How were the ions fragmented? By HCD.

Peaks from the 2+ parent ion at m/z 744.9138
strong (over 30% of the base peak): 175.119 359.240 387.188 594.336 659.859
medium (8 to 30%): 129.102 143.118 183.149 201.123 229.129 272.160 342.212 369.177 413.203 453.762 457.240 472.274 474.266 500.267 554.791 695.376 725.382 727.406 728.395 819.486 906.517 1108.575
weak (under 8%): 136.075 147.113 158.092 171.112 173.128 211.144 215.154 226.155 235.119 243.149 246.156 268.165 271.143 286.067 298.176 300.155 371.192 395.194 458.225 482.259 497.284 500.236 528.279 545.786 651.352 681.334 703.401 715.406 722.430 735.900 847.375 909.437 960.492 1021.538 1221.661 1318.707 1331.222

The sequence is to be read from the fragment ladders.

With a charge of 2+, the precursor at m/z 744.9138 amounts to 1487.813 Da as a neutral molecule.

y ladder, starting at 19.018 for water plus a proton, read from the C-terminus:
y1 175.119: +156.101 = R
y 497.284: +322.165 = residues left unassigned
y 594.336: +97.052 = P
y 722.430: +128.094 = K
y 819.486: +97.056 = P
y 906.517: +87.031 = S
y 1021.538: +115.021 = D
y 1108.575: +87.037 = S
y 1221.661: +113.086 = L/I
y 1318.707: +97.046 = P
Whole peptide (MH+) minus the last y ion: 170.11 = possibly A + V, or G + L/I

In the b series, reading runs from the N-terminus and begins at a proton (1.007):
b2 171.112: +170.105 = possibly A + V, or G + L/I
b3 268.165: +97.053 = P

Combined: {170.105}PLSDSPKP{322.165}R. These steps give only the mass of each gap. L stands for leucine or isoleucine, which have the same mass.

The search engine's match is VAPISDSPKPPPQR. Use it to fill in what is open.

- VA: calculated 170.106, observed 170.105
- PPQ: calculated 322.164, observed 322.165
Whole peptide: calculated 1487.810 Da, measured 1487.813.

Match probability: 99%
Fragment assignments: 175.119: y1 | 497.284: y4 | 594.336: y5 | 722.430: y6 | 819.486: y7 | 906.517: y8 | 453.762: y8++ | 1021.538: y9 | 1108.575: y10 | 554.791: y10++ | 1221.661: y11 | 1318.707: y12 | 659.859: y12++ | 695.376: y13++ | 171.112: b2 | 268.165: b3 | 158.092: y1-NH3 | 545.786: y10-H2O++ | 651.352: y12-NH3++ | 143.118: a2 | 735.900: parent-H2O++ | 298.176: int(PIS) | 413.203: int(PISD) | 500.236: int(PISDS)